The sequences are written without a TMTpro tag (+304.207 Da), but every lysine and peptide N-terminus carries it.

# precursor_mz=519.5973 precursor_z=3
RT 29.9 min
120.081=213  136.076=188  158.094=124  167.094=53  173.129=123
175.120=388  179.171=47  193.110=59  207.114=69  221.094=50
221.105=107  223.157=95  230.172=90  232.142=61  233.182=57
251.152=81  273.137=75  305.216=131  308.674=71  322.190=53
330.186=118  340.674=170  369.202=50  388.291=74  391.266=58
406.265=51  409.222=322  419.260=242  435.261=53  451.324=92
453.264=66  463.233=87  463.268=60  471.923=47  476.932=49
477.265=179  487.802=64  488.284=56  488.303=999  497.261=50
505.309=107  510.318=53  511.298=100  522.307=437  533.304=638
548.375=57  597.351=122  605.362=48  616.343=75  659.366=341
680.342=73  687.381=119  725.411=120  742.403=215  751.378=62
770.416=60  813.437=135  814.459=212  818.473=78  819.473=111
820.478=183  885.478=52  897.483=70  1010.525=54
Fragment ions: b2 = 533.304; y4 = 522.307; y1 = 175.120; y5 = 659.366; y3 = 409.222; b1 = 419.260; y6-CH4SO = 742.403; imm(F) = 120.081; y7-CH4SO = 813.437; cleaved tag = 305.216; y1-NH3 = 158.094; b4-CH4SO = 687.381; y5++ = 330.186; a2 = 505.309; b3-CH4SO = 616.343; b3 = 680.342; b4 = 751.378; a1 = 391.266; y2 = 322.190
Peptide matches:
  NNM[+15.9949]AM[+15.9949]HLSFR [0.99]
Modified residues: oxidation on M3 and oxidation on M5
Precursor mass error: +9.0 ppm
Bond coverage: 9 of 9
Organism: Mus musculus

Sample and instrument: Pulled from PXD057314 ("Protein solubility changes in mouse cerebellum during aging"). Source organism: Mus musculus. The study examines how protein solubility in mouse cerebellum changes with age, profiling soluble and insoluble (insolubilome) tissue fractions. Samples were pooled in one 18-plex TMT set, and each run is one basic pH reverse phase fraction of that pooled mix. Experimental condition: run type: fraction series; material: cerebellum; fraction: 64. Enzymatic digestion was performed using trypsin. For these measurements the instrument was Orbitrap Exploris 480 and fragmentation was done by HCD.